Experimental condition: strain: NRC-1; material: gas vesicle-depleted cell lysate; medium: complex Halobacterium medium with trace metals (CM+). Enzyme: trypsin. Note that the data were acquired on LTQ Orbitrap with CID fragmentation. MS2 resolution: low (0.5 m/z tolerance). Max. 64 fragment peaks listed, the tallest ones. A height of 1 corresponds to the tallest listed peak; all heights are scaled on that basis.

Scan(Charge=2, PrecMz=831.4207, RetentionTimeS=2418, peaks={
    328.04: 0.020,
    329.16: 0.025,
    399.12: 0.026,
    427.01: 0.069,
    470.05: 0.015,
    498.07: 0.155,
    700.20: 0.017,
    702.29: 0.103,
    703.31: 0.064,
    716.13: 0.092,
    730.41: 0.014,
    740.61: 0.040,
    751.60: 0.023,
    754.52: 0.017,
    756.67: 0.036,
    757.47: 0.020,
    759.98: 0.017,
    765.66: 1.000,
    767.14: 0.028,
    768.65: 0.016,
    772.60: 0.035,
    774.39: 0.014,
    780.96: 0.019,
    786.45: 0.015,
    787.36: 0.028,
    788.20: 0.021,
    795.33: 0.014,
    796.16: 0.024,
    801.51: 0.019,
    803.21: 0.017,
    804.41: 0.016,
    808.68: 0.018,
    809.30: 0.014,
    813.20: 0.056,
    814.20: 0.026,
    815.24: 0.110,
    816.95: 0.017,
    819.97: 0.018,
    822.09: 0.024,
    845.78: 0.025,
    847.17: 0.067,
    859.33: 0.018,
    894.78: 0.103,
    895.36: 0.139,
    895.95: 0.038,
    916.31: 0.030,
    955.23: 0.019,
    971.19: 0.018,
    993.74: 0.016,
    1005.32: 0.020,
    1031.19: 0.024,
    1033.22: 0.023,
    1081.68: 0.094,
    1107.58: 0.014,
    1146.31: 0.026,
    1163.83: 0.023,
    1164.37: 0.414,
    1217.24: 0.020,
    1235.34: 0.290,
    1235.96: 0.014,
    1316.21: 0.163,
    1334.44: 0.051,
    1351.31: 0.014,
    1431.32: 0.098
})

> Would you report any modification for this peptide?
The answer is no.

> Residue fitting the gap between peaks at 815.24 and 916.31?
The observed gap, 101.07, agrees with the residue mass of threonine (T), 101.05.

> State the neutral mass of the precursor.
Taking the proton mass 1.00728 off the m/z and then multiplying by 2 gives 1660.827 Da.

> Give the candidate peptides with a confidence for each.
EVVVAPGYTDDAVDVL
Assignment confidence: confident, 99%

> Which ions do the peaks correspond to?
399.12 (a4), 498.07 (b5), 815.24 (b8), 847.17 (y8), 916.31 (b9), 1031.19 (b10), 1164.37 (y11), 1235.34 (y12), 1334.44 (y13), 1431.32 (b14)

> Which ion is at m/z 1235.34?
m/z 1235.34 is identified as y12, representing the last 12 residues (APGYTDDAVDVL), charge 1+.

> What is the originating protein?
Phosphoribosylaminoimidazole-succinocarboxamide formyltransferase (purH, Q9HS43, Halobacterium salinarum), residues 404 to 419; it is shared, with other genes numbering 1.